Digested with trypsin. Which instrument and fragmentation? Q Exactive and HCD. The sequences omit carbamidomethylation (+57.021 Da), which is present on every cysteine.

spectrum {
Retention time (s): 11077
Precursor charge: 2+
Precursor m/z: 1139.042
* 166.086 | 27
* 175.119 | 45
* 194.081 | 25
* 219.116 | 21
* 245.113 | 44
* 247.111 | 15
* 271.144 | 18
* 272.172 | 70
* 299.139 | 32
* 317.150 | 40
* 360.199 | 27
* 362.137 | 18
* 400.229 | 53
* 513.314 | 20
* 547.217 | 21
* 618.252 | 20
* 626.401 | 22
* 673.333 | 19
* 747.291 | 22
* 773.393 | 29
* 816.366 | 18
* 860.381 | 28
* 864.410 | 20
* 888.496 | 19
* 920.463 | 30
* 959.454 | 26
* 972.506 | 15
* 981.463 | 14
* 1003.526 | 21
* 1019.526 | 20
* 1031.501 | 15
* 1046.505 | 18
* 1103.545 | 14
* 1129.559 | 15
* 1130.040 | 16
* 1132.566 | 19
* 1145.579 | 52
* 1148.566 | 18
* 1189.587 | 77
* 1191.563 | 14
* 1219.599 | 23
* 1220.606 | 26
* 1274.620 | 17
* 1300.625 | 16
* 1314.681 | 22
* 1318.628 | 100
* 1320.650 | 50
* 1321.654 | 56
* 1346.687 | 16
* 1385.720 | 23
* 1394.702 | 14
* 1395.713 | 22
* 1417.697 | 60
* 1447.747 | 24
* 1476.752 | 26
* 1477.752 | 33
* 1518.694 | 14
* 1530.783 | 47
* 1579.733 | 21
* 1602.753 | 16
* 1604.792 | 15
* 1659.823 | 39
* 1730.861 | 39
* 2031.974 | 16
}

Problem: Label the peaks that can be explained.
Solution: 1318.628 is y11, 1189.587 is y10, 272.172 is y2, 1417.697 is y12, 400.229 is y3, 1530.783 is y13, 175.119 is y1, 1730.861 is y15, 1659.823 is y14, 860.381 is b8, 959.454 is b9, 626.401 is y5, 747.291 is b7, 1003.526 is y8, 547.217 is b5, 219.116 is a2, 513.314 is y4, 618.252 is b6, 1132.566 is y9, 888.496 is y7, 362.137 is b3, 1300.625 is y11-H2O, 1130.040 is precursor-H2O²⁺, 247.111 is b2

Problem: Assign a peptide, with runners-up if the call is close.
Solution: M[Oxidation]VDGQAELVEGEDFDLIQPR
Conf.: secure, 99%

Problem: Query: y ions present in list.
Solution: y1, y2, y3, y4, y5, y7, y8, y9, y10, y11, y12, y13, y14 and y15.

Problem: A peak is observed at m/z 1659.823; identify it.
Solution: For m/z 1659.823, the assignment is y14: the last 14 residues (ELVEGEDFDLIQPR), charge 1+.